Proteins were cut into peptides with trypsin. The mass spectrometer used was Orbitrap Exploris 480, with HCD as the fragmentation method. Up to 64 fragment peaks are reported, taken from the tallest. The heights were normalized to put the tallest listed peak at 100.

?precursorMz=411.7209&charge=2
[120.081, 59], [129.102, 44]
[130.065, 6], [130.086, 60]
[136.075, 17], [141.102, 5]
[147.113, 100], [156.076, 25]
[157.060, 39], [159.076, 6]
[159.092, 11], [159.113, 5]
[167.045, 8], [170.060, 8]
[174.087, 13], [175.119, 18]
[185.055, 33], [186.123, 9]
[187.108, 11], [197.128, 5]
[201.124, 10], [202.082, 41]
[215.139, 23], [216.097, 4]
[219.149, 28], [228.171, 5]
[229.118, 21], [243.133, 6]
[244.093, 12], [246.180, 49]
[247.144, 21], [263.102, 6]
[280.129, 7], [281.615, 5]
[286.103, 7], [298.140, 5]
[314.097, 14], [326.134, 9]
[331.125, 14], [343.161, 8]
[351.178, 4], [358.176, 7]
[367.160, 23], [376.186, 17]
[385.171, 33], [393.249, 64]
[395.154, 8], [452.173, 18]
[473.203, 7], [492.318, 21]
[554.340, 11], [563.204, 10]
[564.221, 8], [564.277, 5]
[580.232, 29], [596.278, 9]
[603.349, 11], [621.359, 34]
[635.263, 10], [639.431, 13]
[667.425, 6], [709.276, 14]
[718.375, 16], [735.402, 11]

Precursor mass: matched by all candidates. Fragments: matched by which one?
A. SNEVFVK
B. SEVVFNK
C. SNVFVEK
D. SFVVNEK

The answer is SNEVFVK, option A. Count the b and y ions that match: 8 for A, 2 for B, 4 for C and 2 for D.

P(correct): 99%
Fragment annotation: {"Imm-F": 120.081, "y1-H2O": 129.102, "y1-NH3": 130.086, "y1": 147.113, "a2": 174.087, "b2-NH3": 185.055, "int. EV-CO": 201.124, "b2": 202.082, "int. NE-CO": 216.097, "int. VF-CO": 219.149, "y2-H2O": 228.171, "int. EV": 229.118, "int. NE": 244.093, "y2": 246.180, "int. VF": 247.144, "b3-NH3": 314.097, "b3": 331.125, "int. NEV": 343.161, "int. EVF-H2O": 358.176, "int. EVF": 376.186, "y3": 393.249, "y4": 492.318, "y5-H2O": 603.349, "y5": 621.359, "y6-NH3": 718.375, "y6": 735.402}